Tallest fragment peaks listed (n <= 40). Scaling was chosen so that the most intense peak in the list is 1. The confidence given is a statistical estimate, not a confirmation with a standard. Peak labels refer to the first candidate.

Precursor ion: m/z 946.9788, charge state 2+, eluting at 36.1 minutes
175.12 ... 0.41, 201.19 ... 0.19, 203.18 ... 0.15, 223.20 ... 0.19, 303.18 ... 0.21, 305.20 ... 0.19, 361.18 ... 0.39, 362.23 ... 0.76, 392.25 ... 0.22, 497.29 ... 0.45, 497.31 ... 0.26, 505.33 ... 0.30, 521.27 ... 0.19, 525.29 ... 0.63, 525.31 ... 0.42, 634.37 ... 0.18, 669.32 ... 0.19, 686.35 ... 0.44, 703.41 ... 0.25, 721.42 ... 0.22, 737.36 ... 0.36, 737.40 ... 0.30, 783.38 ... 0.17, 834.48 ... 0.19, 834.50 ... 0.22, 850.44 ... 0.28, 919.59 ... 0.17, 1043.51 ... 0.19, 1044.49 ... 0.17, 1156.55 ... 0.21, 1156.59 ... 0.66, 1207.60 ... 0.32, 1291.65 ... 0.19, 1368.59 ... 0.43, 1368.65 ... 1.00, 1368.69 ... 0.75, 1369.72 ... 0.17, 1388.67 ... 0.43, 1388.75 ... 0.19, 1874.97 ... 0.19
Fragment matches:
175.12: y1
361.18: y3
362.23: b1
497.31: a2
525.29: b2
669.32: y6-NH3
686.35: y6
737.36: b4
783.38: y7-NH3
850.44: b5
1043.51: y9
1156.59: y10
1207.60: b8
1368.65: y12
Putative peptide: [iTRAQ8plex]-GYPDIGWNPVEGER (confidence 99%)
Modifications: an iTRAQ 8-plex tag on the N-terminus; Theoretical neutral mass: 1891.9371 Da; Precursor error: +3.1 ppm; Intensity explained: 47%; Cleavages seen: 7 of 13; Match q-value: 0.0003; Source protein: Ryanodine receptor 2 (RYR2, A0ABI7YEV1); Precursor neutral mass: 1891.943 Da; Residues whose order the peaks leave open: P3-D4, G6-N8, P9-E11, G12-E13

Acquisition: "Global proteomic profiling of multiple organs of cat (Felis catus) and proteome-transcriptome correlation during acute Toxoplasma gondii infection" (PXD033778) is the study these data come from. Sample origin: Felis catus. Recorded for this sample: time: 7 days post-infection. Proteins were digested with trypsin. Tandem mass spectra were obtained on TripleTOF 5600.